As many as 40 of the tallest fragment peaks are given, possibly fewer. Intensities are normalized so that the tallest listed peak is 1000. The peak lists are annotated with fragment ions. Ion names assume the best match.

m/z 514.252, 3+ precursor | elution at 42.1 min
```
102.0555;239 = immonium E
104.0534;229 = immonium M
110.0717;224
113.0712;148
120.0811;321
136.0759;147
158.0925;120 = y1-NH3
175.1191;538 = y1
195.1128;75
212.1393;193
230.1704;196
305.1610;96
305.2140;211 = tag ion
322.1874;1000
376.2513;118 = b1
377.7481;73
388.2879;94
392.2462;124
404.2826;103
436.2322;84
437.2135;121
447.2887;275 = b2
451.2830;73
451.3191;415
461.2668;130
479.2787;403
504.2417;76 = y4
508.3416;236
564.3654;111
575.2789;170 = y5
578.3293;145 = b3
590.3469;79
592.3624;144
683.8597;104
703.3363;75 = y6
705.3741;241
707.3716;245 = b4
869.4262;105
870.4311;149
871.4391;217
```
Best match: [+304.2071]-AAMEMQAEAER
Confidence: secure, 99%
Calculated monoisotopic mass: 1539.7346 Da; Explained intensity: 31%; Bond coverage: 8 of 10; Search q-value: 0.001; Order taken from the database: E8-E10

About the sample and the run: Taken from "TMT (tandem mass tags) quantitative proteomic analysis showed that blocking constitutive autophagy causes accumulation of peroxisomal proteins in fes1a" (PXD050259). Sample from Arabidopsis thaliana. The proteins were cleaved with trypsin. Instrument and fragmentation method: Q Exactive HF, HCD.